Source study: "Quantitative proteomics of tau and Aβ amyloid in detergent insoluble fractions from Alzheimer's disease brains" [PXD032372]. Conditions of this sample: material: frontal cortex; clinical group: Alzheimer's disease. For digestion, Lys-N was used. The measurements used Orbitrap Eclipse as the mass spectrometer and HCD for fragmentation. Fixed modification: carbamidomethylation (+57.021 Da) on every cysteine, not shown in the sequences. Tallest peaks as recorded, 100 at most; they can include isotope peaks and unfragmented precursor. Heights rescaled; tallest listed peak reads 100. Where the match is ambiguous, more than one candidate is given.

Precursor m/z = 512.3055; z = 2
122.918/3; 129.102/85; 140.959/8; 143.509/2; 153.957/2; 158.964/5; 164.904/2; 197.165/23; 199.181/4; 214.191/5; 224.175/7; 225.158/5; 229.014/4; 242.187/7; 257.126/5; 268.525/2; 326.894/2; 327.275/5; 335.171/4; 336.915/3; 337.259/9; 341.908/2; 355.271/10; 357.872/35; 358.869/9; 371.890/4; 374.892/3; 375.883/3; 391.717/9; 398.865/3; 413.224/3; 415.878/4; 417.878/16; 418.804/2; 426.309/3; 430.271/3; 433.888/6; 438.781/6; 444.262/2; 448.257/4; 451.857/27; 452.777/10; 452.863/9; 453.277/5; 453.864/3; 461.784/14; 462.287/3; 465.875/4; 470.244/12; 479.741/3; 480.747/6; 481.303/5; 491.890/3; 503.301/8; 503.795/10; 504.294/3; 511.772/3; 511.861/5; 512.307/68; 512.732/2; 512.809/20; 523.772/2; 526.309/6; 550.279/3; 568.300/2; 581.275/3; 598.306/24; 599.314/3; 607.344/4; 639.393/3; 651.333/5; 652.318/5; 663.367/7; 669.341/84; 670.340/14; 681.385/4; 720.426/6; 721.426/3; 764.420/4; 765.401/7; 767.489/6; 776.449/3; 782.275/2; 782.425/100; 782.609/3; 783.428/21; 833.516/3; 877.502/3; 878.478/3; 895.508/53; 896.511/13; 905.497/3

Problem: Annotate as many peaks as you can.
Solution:
214.191: a2
224.175: b2-18
225.158: b2-17
242.187: b2
257.126: y2
327.275: a3
335.171: y6^2+
337.259: b3-18
355.271: b3
391.717: y7^2+
413.224: y3
426.309: b4
444.262: b8-17^2+
448.257: y8^2+
452.777: b8^2+
453.277: b8^2+ isotope
470.244: y4
503.301: precursor-18^2+
503.795: precursor-17^2+
504.294: precursor-17^2+ isotope
512.307: precursor^2+
512.809: precursor^2+ isotope
581.275: y5-17
598.306: y5
599.314: y5 isotope
651.333: y6-18
652.318: y6-17
669.341: y6
670.340: y6 isotope
764.420: y7-18
765.401: y7-17
767.489: b7
782.425: y7
783.428: y7 isotope
877.502: y8-18
878.478: y8-17
895.508: y8
896.511: y8 isotope

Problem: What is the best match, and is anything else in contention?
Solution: {"KLIAQGRHT": 0.99}

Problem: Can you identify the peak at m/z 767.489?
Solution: The annotation at m/z 767.489 is b7, which stands for the first 7 residues (KLIAQGR), charge 1+.